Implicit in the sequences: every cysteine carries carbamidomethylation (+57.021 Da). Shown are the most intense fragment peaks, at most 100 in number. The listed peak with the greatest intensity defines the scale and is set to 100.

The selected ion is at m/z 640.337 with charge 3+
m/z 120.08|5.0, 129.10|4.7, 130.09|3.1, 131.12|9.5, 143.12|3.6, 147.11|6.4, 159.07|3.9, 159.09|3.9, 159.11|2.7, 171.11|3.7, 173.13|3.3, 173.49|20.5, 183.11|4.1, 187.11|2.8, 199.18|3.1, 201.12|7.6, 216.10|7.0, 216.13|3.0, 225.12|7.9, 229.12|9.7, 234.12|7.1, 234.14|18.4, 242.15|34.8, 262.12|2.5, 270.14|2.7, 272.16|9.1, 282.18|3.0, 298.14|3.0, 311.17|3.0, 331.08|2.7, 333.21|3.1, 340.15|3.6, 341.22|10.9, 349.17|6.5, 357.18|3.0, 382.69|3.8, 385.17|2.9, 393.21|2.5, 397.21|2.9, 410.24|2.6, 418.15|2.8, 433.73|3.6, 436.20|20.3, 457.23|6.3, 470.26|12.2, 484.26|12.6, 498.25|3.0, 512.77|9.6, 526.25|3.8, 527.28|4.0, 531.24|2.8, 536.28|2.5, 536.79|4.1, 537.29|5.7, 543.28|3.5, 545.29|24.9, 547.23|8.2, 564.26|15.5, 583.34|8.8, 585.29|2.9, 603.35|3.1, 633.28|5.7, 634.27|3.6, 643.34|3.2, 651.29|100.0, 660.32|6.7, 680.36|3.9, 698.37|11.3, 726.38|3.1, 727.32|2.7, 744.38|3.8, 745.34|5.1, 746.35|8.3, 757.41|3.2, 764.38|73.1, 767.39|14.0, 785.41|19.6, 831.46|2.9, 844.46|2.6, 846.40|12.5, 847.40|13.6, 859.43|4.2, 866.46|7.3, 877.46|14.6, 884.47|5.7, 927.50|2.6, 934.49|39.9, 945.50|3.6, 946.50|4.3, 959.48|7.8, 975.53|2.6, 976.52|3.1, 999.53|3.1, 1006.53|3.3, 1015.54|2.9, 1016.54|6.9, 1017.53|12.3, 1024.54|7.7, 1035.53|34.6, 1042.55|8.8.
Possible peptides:
1. LQVELDSVTGLLSQSDSK | confident
Modified residues: none | Chemical formula: C81H139N21O32 | Bonds covered: 16 of 17 | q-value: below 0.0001 | Protein match: Myosin-9 (Myh9, Q8VDD5) | Residues: 1278-1295 | Species: Mus musculus | Precursor neutral mass: 1917.989 Da | Stretches of unproven order: L1-Q2
Peak labels:
129.10: y1-H2O
130.09: y1-NH3
143.12: internal GL-CO
147.11: y1
159.07: internal TG
159.11: internal SV-CO
171.11: internal GL
173.13: internal VT-CO
183.11: internal VT-H2O
187.11: internal SV
201.12: internal VT
216.10: internal SQ
216.13: y2-H2O
225.12: b2-NH3
229.12: internal VE
234.14: y2
242.15: b2
272.16: internal TGL
341.22: b3
349.17: y3
357.18: internal QVE
382.69: y7²⁺
436.20: y4
457.23: internal VELD
470.26: b4
547.23: y5-NH3
564.26: y5
583.34: b5
633.28: y6-H2O
634.27: y6-NH3
651.29: y6
660.32: y13-NH3²⁺
680.36: b6-H2O
698.37: b6
757.41: a7
764.38: y7
767.39: b7-H2O
785.41: b7
866.46: b8-H2O
877.46: y8
884.47: b8
934.49: y9
1017.53: y10-H2O
1024.54: b10-H2O
1035.53: y10
1042.55: b10

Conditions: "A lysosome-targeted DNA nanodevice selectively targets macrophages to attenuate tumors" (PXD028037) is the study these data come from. The sample material stems from Mus musculus. Digestion enzyme: trypsin. Fragmentation: HCD; instrument: Orbitrap Fusion Lumos.